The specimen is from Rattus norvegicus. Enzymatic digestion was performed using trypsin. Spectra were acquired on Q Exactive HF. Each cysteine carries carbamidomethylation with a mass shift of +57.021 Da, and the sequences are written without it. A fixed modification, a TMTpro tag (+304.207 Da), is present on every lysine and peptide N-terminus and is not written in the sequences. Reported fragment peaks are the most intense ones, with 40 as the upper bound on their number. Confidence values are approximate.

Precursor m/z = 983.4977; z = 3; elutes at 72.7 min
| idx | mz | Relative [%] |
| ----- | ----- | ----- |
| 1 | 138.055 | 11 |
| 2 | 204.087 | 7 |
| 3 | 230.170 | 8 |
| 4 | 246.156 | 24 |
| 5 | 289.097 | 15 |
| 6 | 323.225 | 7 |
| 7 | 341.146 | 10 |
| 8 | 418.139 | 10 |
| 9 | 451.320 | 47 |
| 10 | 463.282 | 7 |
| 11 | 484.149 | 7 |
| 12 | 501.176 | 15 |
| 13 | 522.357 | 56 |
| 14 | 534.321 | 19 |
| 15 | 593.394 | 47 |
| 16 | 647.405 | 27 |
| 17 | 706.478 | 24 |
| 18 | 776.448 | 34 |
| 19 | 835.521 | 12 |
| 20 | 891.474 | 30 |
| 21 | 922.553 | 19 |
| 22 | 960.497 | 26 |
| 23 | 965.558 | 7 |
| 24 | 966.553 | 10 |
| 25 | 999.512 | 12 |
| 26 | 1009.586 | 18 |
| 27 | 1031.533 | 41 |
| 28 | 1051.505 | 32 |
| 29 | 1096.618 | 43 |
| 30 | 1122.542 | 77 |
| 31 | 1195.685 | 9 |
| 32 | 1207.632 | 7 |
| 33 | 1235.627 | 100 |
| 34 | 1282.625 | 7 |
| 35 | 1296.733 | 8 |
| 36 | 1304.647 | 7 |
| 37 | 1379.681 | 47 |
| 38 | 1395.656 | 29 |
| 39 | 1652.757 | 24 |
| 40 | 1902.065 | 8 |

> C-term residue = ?
Lysine, written K.

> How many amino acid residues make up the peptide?
It contains 22 residues.

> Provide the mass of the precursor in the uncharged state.
2947.471 Da, i.e. (m/z − 1.00728) × 3.

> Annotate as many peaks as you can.
y(1) +K at 451.320, y(2) +A at 522.357, y(3) +A at 593.394, y(4) +L at 706.478, y(5) +E at 835.521, y(6) +S at 922.553, y(7) +S at 1009.586, y(8) +S at 1096.618, y(9) +V at 1195.685, y(10) +T at 1296.733, b(2) +SA at 463.282, b(3) +A at 534.321, b(4) +L at 647.405, b(5) +E at 776.448, b(6) +D at 891.474, b(7) +C at 1051.505, b(8) +A at 1122.542, b(9) +L at 1235.627, b(10) +C at 1395.656, b(12) +QE at 1652.757, a(9) at 1207.632, int CQ at 289.097, int CQE at 418.139

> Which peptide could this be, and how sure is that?
SAALEDCALCQETVSSSELAAK [confident, 99%]

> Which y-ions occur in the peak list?
y1, y2, y3, y4, y5, y6, y7, y8, y9 and y10.

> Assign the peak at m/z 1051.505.
The signal at m/z 1051.505 corresponds to b(7), namely the first 7 residues (SAALEDC), charge 1+.

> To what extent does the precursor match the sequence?
The theoretical m/z is 983.4994, which gives an error of -1.7 ppm.

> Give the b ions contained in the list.
b2, b3, b4, b5, b6, b7, b8, b9, b10 and b12.